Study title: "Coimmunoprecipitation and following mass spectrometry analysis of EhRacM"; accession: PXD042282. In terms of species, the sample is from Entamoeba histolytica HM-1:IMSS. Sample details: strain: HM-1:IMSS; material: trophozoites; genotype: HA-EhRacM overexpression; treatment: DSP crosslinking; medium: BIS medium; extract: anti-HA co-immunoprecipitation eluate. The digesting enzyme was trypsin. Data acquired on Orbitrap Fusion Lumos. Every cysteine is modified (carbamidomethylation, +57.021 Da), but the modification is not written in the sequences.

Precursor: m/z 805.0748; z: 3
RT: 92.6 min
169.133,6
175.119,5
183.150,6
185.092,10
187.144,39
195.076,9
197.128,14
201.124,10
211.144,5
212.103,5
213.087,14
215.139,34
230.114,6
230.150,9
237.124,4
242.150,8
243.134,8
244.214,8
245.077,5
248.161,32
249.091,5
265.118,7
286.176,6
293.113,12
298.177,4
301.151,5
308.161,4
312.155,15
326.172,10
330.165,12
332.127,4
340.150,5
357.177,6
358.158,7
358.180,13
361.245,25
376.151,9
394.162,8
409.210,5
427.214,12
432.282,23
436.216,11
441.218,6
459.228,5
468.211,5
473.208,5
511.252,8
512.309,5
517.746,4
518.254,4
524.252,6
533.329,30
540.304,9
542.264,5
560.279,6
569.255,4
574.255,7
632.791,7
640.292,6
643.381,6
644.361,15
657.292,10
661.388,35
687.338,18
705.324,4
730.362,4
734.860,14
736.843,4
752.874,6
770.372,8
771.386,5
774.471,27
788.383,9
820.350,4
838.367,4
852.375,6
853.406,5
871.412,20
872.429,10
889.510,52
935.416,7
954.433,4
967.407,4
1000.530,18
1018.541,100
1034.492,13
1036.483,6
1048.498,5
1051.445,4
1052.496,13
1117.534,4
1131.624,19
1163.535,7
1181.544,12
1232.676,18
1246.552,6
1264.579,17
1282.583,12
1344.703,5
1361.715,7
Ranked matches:
1) LTDPIM(ox)TTYETLEDLQTALTK | 0.99
Formula: C105H173N23O39S
Precursor mass error: +1.8 ppm
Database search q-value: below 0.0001
From protein: Copine, putative (EHI_163260, C4MBJ7)
Taxon: Entamoeba histolytica
Order not fixed by the main ion series: L1-T2, T8-Y9, E13-D14, T20-K21
Fragment assignments: 1018.541: y9, 187.144: a2, 661.388: y6, 215.139: b2, 248.161: y2, 533.329: y5, 774.471: y7, 361.245: y3, 432.282: y4, 1131.624: y10, 1232.676: y11, 687.338: b6, 1000.530: y9-H2O, 1264.579: b11-H2O, 644.361: y6-NH3, 312.155: b3-H2O, 213.087: int. DP, 197.128: b2-H2O, 1034.492: b9-H2O, 1052.496: b9, 358.180: int. PIM(ox), 1181.544: b10, 330.165: b3, 427.214: b4, 293.113: int. YE, 1282.583: b11, 326.172: int. DPI, 185.092: int. DP-CO, 540.304: b5, 376.151: int. TYE-H2O, 788.383: b7, 230.150: y2-H2O, 243.134: int. LE, 770.372: b7-H2O, 394.162: int. TYE, 242.150: int. LQ, 265.118: int. TY, 358.158: int. LED, 1163.535: b10-H2O, 1361.715: y12, 286.176: int. TAL, 230.114: int. QT, 357.177: int. DLQ, 560.279: int. PIM(ox)TT, 183.150: int. PI-CO, 643.381: y6-H2O, 211.144: int. PI, 301.151: int. QTA, 212.103: int. QT-H2O, 512.309: a5, 245.077: int. ED, 249.091: int. M(ox)T, 473.208: int. DPIM(ox), 459.228: int. PIM(ox)T, 340.150: int. LED-H2O, 409.210: b4-H2O, 237.124: int. TY-CO, 1117.534: b10-CH4SO